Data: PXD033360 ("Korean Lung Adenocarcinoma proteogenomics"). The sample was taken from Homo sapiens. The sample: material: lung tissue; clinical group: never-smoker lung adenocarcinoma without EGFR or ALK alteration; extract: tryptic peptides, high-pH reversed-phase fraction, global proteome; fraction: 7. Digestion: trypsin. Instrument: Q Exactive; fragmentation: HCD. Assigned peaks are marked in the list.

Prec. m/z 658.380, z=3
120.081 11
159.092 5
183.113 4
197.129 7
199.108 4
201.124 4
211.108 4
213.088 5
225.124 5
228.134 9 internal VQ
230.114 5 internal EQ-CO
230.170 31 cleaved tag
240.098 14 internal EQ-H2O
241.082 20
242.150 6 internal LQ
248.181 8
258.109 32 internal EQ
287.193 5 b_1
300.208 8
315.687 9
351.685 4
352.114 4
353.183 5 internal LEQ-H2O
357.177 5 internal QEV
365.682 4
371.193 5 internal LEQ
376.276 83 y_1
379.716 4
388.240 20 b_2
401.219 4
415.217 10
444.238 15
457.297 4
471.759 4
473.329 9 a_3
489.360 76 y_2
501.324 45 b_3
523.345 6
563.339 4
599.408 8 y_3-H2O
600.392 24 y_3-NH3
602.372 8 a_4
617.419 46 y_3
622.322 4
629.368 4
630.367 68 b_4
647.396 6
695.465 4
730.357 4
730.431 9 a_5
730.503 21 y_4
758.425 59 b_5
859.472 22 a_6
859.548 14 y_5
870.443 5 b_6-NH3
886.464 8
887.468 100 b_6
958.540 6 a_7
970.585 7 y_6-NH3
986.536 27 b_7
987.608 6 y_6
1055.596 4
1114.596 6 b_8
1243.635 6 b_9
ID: (tmt)-GTLEQEVQELQLK(tmt), probability 99%
Modifications: a TMT 6/10/11-plex tag on the N-terminus and a TMT 6/10/11-plex tag on K13
Matched intensity: 81%
Bond coverage: 12 of 12
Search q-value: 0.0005
Protein match: A-kinase anchor protein 9 (AKAP9, Q99996)
Residues: 739-751
Order taken from the database: none